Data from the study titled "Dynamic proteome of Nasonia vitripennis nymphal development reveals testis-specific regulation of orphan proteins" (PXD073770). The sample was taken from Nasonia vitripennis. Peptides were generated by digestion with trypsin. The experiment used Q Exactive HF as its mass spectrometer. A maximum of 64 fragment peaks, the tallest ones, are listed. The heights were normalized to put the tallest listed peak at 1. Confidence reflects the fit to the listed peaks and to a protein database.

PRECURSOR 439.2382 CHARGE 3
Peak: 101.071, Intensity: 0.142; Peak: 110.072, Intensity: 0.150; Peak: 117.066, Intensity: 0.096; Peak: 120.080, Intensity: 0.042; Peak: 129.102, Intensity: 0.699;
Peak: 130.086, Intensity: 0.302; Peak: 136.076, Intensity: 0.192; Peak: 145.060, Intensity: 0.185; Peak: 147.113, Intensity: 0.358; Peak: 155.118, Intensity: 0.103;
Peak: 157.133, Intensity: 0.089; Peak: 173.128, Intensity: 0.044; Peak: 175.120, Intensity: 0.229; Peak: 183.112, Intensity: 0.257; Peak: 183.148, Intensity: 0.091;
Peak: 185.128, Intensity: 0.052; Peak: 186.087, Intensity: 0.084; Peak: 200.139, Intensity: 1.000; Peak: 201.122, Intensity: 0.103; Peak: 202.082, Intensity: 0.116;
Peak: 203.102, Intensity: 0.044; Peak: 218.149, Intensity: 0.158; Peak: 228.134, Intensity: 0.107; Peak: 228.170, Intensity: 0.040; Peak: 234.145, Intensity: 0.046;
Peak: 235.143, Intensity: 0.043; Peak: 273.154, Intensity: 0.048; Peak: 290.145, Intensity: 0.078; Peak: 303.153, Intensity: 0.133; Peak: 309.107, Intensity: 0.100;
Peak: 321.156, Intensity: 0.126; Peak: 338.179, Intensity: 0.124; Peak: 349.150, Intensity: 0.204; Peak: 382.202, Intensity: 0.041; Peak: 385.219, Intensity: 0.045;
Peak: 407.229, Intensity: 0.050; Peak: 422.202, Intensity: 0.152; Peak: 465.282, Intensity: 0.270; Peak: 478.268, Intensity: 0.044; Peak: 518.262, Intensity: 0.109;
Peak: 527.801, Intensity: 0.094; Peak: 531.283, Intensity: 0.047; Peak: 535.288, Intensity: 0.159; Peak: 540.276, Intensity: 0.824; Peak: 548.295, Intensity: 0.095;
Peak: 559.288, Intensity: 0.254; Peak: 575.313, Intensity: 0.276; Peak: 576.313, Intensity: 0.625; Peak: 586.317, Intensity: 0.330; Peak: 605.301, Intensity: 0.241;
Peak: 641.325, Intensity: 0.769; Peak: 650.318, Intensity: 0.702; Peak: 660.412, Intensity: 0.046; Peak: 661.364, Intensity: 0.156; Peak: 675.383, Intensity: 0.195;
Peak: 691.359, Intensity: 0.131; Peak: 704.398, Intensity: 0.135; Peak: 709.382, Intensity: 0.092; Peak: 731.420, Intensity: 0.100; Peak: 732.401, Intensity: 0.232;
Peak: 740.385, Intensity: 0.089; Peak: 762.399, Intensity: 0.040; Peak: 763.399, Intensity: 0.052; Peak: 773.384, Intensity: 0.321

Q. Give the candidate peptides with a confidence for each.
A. KVYGQVTTTYR (very high)

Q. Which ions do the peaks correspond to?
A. 101.07 Imm-Q, 136.08 Imm-Y, 175.12 y1, 228.17 b2, 321.16 y2-NH3, 338.18 y2, 349.15 internal YGQ, 422.20 y3-NH3, 540.28 y4, 559.29 b5-NH3, 576.31 b5, 641.33 y5, 675.38 b6, 740.39 y6
Looks chimeric with: NLDQM(ox)LK/2 at m/z 439.23, with 147.11 y1, 228.13 b2, 407.23 y3, 535.29 y4, 650.32 y5, 763.40 y6